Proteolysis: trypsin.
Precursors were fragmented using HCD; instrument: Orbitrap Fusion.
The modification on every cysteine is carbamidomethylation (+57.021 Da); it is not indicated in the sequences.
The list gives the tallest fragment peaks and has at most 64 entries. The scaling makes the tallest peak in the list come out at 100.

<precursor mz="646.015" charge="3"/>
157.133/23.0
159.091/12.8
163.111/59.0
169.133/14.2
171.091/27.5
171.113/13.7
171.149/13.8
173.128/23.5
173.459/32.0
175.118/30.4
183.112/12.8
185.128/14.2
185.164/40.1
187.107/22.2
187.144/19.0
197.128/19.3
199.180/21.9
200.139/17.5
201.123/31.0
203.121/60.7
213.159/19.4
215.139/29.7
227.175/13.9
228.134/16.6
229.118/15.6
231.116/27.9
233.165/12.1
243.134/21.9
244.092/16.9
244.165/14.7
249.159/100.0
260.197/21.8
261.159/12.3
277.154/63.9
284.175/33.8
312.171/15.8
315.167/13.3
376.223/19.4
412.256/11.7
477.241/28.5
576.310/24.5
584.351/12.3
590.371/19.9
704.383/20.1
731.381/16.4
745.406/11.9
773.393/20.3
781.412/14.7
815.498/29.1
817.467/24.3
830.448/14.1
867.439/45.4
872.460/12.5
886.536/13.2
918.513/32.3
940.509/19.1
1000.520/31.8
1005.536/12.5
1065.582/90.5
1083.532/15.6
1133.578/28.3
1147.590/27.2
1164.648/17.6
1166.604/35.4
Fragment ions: 773.393 (y7), 872.460 (y8), 1000.520 (y10), 1147.590 (y11), 731.381 (y15++), 830.448 (y17++), 277.154 (b2), 376.223 (b3), 200.139 (y2-H2O), 201.123 (y2-NH3), 918.513 (b9-H2O), 249.159 (a2), 228.134 (GAV internal), 315.167 (GSGL internal)
Hits:
#1 YLVVGSGLFGAVFAHEAAK [90%]
PTMs: none
Molecular formula: C92H138N22O24
Calculated mass: 1935.0254 Da
Matched intensity: 26%
Measured neutral mass: 1935.023 Da